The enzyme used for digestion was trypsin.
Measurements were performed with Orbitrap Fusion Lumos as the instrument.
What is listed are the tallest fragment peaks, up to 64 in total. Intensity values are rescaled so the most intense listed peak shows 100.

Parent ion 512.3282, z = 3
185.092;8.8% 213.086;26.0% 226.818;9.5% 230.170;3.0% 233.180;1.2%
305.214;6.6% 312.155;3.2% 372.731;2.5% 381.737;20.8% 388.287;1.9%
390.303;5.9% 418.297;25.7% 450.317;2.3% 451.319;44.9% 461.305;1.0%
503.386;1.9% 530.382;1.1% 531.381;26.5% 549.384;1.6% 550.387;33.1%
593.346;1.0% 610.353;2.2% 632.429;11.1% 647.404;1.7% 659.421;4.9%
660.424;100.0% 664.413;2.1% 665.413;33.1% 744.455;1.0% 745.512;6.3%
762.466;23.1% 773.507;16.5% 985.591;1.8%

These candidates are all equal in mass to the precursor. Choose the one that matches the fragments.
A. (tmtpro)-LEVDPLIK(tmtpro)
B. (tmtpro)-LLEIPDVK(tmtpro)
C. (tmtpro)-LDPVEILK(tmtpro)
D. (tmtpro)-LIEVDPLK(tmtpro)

Candidate B, (tmtpro)-LLEIPDVK(tmtpro). Looking at matched b and y ions, we get 2 for A, 10 for B, 2 for C and 4 for D.

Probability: 0.99
Fragment matches: 185.092 is int(PD-CO); 213.086 is int(PD); 305.214 is cleaved tag; 312.155 is int(PDV); 372.731 is y4-H2O++; 381.737 is y4++; 390.303 is a1; 418.297 is b1; 451.319 is y1; 503.386 is a2; 531.381 is b2; 550.387 is y2; 632.429 is a3; 647.404 is y3-H2O; 660.424 is b3; 665.413 is y3; 744.455 is y4-H2O; 745.512 is a4; 762.466 is y4; 773.507 is b4; 985.591 is b6